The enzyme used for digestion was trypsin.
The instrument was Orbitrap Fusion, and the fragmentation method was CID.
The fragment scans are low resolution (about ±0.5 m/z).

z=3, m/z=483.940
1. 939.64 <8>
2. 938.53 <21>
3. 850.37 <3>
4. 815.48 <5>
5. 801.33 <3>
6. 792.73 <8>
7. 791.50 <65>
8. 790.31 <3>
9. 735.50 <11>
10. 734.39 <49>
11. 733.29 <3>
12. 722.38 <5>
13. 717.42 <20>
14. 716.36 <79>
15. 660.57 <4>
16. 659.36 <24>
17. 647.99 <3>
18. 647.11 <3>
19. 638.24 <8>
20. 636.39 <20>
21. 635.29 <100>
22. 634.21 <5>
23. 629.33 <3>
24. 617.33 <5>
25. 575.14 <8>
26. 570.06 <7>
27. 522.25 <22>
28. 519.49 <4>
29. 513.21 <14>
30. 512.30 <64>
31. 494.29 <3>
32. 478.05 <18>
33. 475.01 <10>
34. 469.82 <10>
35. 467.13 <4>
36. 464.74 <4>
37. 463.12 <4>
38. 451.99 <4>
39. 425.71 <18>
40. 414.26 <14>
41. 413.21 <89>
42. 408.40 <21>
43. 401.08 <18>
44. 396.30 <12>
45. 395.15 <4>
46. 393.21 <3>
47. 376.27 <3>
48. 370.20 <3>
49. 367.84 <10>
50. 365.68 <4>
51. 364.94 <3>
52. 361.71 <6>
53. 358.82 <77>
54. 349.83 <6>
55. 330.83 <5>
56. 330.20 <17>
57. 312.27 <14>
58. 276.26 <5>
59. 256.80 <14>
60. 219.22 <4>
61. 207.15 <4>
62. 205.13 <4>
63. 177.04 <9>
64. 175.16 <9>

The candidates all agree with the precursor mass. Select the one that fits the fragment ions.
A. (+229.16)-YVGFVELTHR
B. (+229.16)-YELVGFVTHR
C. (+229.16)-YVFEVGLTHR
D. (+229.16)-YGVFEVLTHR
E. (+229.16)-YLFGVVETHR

Choose B, (+229.16)-YELVGFVTHR. For the b and y ions, the match counts are 6 for A, 20 for B, 6 for C, 6 for D and 6 for E.

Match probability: 99%
Ion assignments: 175.16 (y1); 312.27 (y2); 413.21 (y3); 207.15 (y3++); 512.30 (y4); 256.80 (y4++); 659.36 (y5); 330.20 (y5++); 716.36 (y6); 358.82 (y6++); 815.48 (y7); 408.40 (y7++); 464.74 (y8++); 393.21 (b1); 522.25 (b2); 635.29 (b3); 734.39 (b4); 367.84 (b4++); 791.50 (b5); 396.30 (b5++); 938.53 (b6); 469.82 (b6++); 617.33 (b3-H2O); 478.05 (precursor-H2O+++); 414.26 (y3 isotope); 513.21 (y4 isotope); 636.39 (b3 isotope); 717.42 (y6 isotope); 735.50 (b4 isotope); 939.64 (b6 isotope)